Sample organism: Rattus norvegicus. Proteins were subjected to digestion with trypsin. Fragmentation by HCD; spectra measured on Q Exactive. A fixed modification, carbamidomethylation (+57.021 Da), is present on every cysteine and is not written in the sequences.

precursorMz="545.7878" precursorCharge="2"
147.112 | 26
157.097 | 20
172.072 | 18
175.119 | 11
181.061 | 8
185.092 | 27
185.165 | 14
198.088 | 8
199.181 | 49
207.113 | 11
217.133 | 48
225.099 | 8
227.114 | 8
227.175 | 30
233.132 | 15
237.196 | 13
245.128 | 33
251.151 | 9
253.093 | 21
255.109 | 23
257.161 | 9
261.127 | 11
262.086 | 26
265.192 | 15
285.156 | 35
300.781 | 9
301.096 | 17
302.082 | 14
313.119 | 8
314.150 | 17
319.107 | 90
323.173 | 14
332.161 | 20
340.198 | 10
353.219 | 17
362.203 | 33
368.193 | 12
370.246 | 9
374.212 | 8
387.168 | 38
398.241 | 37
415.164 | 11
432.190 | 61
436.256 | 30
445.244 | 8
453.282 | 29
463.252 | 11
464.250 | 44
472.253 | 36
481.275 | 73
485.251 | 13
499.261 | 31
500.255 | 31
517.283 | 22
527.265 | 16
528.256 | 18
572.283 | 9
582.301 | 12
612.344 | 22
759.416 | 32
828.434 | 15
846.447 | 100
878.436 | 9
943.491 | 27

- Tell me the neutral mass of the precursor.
  It comes to 1089.561 Da, via (m/z − 1.00728) × 2.

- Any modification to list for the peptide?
  No modifications to list.

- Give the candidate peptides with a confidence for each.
  - FPSFIHSQK, probability 0.99

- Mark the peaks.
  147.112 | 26 [y_1]
157.097 | 20 [unknown]
172.072 | 18 [unknown]
175.119 | 11 [unknown]
181.061 | 8 [unknown]
185.092 | 27 [unknown]
185.165 | 14 [unknown]
198.088 | 8 [unknown]
199.181 | 49 [unknown]
207.113 | 11 [unknown]
217.133 | 48 [a_2]
225.099 | 8 [unknown]
227.114 | 8 [unknown]
227.175 | 30 [unknown]
233.132 | 15 [unknown]
237.196 | 13 [unknown]
245.128 | 33 [b_2]
251.151 | 9 [unknown]
253.093 | 21 [unknown]
255.109 | 23 [unknown]
257.161 | 9 [y_2-H2O]
261.127 | 11 [unknown]
262.086 | 26 [unknown]
265.192 | 15 [unknown]
285.156 | 35 [unknown]
300.781 | 9 [unknown]
301.096 | 17 [unknown]
302.082 | 14 [unknown]
313.119 | 8 [unknown]
314.150 | 17 [b_3-H2O]
319.107 | 90 [unknown]
323.173 | 14 [unknown]
332.161 | 20 [b_3]
340.198 | 10 [unknown]
353.219 | 17 [unknown]
362.203 | 33 [y_3]
368.193 | 12 [unknown]
370.246 | 9 [unknown]
374.212 | 8 [unknown]
387.168 | 38 [unknown]
398.241 | 37 [unknown]
415.164 | 11 [unknown]
432.190 | 61 [unknown]
436.256 | 30 [unknown]
445.244 | 8 [PSFI internal]
453.282 | 29 [unknown]
463.252 | 11 [y_8-H2O²⁺]
464.250 | 44 [unknown]
472.253 | 36 [y_8²⁺]
481.275 | 73 [unknown]
485.251 | 13 [SFIH internal]
499.261 | 31 [y_4]
500.255 | 31 [unknown]
517.283 | 22 [unknown]
527.265 | 16 [unknown]
528.256 | 18 [unknown]
572.283 | 9 [unknown]
582.301 | 12 [PSFIH internal]
612.344 | 22 [y_5]
759.416 | 32 [y_6]
828.434 | 15 [y_7-H2O]
846.447 | 100 [y_7]
878.436 | 9 [unknown]
943.491 | 27 [y_8]

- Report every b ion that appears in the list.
  b2 and b3.

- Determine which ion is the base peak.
  Peak m/z 846.447 -> y_7: the last 7 residues (SFIHSQK), charge 1+.